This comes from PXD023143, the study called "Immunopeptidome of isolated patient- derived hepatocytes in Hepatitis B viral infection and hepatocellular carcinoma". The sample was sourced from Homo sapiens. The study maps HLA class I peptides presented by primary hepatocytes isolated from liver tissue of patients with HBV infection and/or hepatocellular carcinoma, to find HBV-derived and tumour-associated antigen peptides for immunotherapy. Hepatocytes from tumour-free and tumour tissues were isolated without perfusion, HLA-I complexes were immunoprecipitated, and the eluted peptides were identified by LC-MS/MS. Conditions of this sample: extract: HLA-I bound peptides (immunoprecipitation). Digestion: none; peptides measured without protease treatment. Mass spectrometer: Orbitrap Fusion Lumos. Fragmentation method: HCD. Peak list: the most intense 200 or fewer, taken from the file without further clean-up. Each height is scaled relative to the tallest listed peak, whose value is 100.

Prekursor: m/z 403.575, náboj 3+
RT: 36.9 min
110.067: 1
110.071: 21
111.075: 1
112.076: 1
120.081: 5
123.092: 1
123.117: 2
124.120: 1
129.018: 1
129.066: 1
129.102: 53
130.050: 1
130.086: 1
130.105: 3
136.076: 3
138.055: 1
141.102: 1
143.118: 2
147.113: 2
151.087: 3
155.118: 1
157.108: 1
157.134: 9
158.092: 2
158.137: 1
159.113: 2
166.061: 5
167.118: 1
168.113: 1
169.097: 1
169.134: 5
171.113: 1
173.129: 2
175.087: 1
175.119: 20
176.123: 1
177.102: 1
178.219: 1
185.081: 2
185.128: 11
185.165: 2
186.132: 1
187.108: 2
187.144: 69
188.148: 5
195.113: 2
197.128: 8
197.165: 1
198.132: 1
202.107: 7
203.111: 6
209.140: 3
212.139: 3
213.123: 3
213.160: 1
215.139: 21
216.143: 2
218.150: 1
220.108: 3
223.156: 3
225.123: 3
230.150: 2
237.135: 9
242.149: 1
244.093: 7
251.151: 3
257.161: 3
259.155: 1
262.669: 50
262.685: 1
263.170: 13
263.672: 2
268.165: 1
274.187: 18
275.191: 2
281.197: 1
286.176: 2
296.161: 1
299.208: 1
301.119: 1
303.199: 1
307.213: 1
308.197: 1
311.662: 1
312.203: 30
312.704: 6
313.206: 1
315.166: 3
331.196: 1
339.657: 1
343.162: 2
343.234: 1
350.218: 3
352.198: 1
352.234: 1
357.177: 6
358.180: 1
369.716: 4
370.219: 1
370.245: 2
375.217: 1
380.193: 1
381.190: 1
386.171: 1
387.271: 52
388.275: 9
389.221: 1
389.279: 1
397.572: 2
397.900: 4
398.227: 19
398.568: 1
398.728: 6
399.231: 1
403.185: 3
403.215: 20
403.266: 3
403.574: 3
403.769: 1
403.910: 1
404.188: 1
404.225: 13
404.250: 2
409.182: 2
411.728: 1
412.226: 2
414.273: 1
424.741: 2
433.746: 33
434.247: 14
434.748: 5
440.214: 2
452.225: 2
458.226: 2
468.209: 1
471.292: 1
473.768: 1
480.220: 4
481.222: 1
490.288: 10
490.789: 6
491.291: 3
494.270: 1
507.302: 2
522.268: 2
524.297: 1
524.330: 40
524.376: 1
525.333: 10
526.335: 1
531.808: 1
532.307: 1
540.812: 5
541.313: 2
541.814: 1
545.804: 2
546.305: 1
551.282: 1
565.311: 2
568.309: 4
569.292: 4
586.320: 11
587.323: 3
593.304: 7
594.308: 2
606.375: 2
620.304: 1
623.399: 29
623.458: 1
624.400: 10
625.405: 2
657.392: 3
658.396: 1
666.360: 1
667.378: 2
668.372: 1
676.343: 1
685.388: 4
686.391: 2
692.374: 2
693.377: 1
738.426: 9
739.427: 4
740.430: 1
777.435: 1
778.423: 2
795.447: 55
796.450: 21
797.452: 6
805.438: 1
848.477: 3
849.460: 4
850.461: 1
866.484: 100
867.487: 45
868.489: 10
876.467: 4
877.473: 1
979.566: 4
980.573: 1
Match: KTLAGDVHIVR, very high
Modified residues: none
Formula: C53H93N17O15
Theoretical neutral mass: 1207.7037 Da
Bonds covered: 10 of 10
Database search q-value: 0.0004
From protein: Vacuolar protein sorting-associated protein 29 (VPS29, Q9UBQ0)
Precursor neutral mass: 1207.703 Da
Marked peaks:
- 175.119: y1
- 274.187: y2
- 387.271: y3
- 524.330: y4
- 262.669: y4^2
- 623.399: y5
- 312.203: y5^2
- 738.426: y6
- 369.716: y6^2
- 795.447: y7
- 398.227: y7^2
- 866.484: y8
- 433.746: y8^2
- 979.566: y9
- 490.288: y9^2
- 540.812: y10^2
- 230.150: b2
- 343.234: b3
- 414.273: b4
- 471.292: b5
- 586.320: b6
- 685.388: b7
- 411.728: b8^2
- 157.108: y1-H2O
- 158.092: y1-NH3
- 257.161: y2-NH3
- 370.245: y3-NH3
- 507.302: y4-NH3
- 606.375: y5-NH3
- 777.435: y7-H2O
- 778.423: y7-NH3
- 389.221: y7-H2O^2
- 848.477: y8-H2O
- 849.460: y8-NH3
- 424.741: y8-H2O^2
- 531.808: y10-H2O^2
- 212.139: b2-H2O
- 213.123: b2-NH3
- 568.309: b6-H2O
- 569.292: b6-NH3
- 667.378: b7-H2O
- 657.392: a7
- 397.572: prec-H2O^3
- 397.900: prec-NH3^3
- 403.574: prec^3
- 129.066: internal-AG
- 157.134: internal-LA-CO
- 185.128: internal-LA
- 185.165: internal-IV-CO
- 187.144: internal-TL-CO
- 197.128: internal-TL-H2O
- 209.140: internal-VH-CO
- 213.160: internal-IV
- 215.139: internal-TL
- 223.156: internal-HI-CO
- 237.135: internal-VH
- 242.149: internal-LAG
- 244.093: internal-AGD
- 251.151: internal-HI
- 268.165: internal-TLA-H2O
- 286.176: internal-TLA
- 343.162: internal-AGDV
- 350.218: internal-VHI
- 357.177: internal-LAGD
- 409.182: internal-GDVH
- 110.071: immonium H
- 111.075: immonium H M+1
- 158.137: internal-LA-CO M+1
- 176.123: y1 M+1
- 186.132: internal-LA M+1
- 188.148: internal-TL-CO M+1
- 198.132: internal-TL-H2O M+1
- 216.143: internal-TL M+1
- 263.170: y4^2 M+1
- 263.672: y4^2 M+2
- 275.191: y2 M+1
- 312.704: y5^2 M+1
- 313.206: y5^2 M+2
- 358.180: internal-LAGD M+1
- 370.219: y6^2 M+1
- 388.275: y3 M+1
- 389.279: y3 M+2
- 398.728: y7^2 M+1
- 399.231: y7^2 M+2
- 403.910: prec^3 M+1
- 434.247: y8^2 M+1
- 434.748: y8^2 M+2
- 490.789: y9^2 M+1
- 491.291: y9^2 M+2
- 525.333: y4 M+1
- 526.335: y4 M+2
- 532.307: y10-H2O^2 M+1
- 541.313: y10^2 M+1
- 541.814: y10^2 M+2
- 587.323: b6 M+1
- 624.400: y5 M+1
- 625.405: y5 M+2
- 658.396: a7 M+1
- 686.391: b7 M+1
- 739.427: y6 M+1
- 740.430: y6 M+2
- 796.450: y7 M+1
- 797.452: y7 M+2
- 850.461: y8-NH3 M+1
- 867.487: y8 M+1
- 868.489: y8 M+2
- 980.573: y9 M+1